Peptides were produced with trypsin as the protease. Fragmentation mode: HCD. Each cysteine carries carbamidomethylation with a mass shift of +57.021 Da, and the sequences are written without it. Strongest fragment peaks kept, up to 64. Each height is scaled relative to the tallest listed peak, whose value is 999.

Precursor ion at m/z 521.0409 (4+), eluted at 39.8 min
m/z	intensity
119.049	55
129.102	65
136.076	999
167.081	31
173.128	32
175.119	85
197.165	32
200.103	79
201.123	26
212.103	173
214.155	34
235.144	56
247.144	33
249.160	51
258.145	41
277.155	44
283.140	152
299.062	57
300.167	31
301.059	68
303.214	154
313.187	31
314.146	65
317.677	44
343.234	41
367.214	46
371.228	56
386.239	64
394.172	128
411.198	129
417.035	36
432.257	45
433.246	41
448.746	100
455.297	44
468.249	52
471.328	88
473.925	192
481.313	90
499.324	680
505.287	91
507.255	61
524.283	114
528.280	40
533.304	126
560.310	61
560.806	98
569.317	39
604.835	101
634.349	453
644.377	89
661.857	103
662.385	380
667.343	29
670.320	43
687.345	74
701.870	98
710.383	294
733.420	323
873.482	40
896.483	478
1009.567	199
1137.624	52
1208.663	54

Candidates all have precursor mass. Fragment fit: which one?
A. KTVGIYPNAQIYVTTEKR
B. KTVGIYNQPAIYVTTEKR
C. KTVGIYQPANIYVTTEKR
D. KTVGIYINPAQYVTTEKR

Candidate A.

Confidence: very high, 99%
Marked peaks: 136.076 (imm Y), 173.128 (internal-TV-CO), 175.119 (y1), 200.103 (internal-AQ), 201.123 (internal-TV), 212.103 (internal-PN), 249.160 (internal-IY-CO), 258.145 (internal-EK), 277.155 (internal-IY), 283.140 (internal-PNA), 303.214 (y2), 313.187 (internal-AQI), 314.146 (internal-NAQ), 317.677 (y5++), 367.214 (y6++), 371.228 (internal-TVGI), 386.239 (b4), 411.198 (internal-PNAQ), 432.257 (y3), 433.246 (internal-VGIY), 448.746 (y7++), 471.328 (a5), 473.925 (y12+++), 481.313 (b5-H2O), 499.324 (b5), 505.287 (y8++), 524.283 (internal-PNAQI), 528.280 (y13+++), 533.304 (y4), 560.310 (y9-H2O++), 560.806 (y9-NH3++), 569.317 (y9++), 604.835 (y10++), 634.349 (y5), 644.377 (b6-H2O), 661.857 (y11++), 662.385 (b6), 687.345 (internal-PNAQIY), 701.870 (y12-NH3++), 710.383 (y12++), 733.420 (y6), 873.482 (b8), 896.483 (y7), 1009.567 (y8), 1137.624 (y9), 1208.663 (y10)